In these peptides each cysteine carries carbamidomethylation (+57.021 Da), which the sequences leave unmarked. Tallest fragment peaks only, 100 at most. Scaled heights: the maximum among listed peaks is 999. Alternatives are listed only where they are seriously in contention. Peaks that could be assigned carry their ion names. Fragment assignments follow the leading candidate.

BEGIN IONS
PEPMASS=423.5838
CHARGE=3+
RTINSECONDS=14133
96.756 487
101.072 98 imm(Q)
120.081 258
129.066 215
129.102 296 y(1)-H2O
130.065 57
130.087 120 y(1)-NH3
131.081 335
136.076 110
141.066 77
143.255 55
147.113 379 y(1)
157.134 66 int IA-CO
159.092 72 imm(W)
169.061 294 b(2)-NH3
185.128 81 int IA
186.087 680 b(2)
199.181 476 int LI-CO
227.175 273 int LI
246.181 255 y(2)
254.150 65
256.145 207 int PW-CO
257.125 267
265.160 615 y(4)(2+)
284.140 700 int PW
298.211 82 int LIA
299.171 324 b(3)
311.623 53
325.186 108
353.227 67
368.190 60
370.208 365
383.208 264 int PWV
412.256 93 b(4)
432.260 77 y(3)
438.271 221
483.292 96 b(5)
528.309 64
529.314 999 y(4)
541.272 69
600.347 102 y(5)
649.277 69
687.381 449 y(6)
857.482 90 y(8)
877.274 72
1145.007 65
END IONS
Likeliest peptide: GQLIAVSAPWVK - firm, 99%
Chemical formula: C60H97N15O15
Monoisotopic mass: 1267.7289 Da
Share of listed intensity explained: 70%
Bonds covered: 10 of 11
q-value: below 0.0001
Protein match: FAD dependent oxidoreductase domain-containing protein (TRIADDRAFT_64116, B3S2T6)
Position in protein: 229-240

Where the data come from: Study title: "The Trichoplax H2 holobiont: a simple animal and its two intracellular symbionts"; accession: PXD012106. The sample comes from Trichoplax sp. H2. Experimental condition: material: whole animals. The proteins were cleaved with trypsin. Mass spectrometer Q Exactive, fragmentation HCD.